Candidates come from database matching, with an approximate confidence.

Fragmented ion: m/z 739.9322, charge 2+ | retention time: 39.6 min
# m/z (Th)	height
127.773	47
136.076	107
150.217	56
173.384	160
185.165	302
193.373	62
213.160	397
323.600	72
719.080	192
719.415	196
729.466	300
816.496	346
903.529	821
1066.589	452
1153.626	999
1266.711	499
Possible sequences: {"VLLSYSSGGLTLLR": 0.90}
PTMs: none
Elemental formula: C67H115N17O20
Error: -0.4 ppm
Matched intensity: 84%
Cleavages seen: 6 of 13
From protein: NrtR DNA-binding winged helix domain-containing protein (FEAC_03750, A0A0D8FYW9)
Taxon: Ferrimicrobium acidiphilum
Residues whose order the peaks leave open: V1-L2, G8-R14
Ion assignments: 136.076 is immonium Y, 185.165 is a2, 213.160 is b2, 729.466 is y7, 816.496 is y8, 903.529 is y9, 1066.589 is y10, 1153.626 is y11, 1266.711 is y12

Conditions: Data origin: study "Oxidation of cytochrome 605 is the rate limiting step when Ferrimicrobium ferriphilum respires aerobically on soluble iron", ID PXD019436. This one is from Ferrimicrobium acidiphilum DSM 19497. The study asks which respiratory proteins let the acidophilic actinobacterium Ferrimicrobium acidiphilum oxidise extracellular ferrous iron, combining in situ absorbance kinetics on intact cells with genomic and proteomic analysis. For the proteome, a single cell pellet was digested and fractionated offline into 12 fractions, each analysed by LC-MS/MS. Conditions of this sample: strain: DSM 19497; material: cells. The digesting enzyme was trypsin. Tandem mass spectra were obtained on Orbitrap Fusion by means of HCD fragmentation.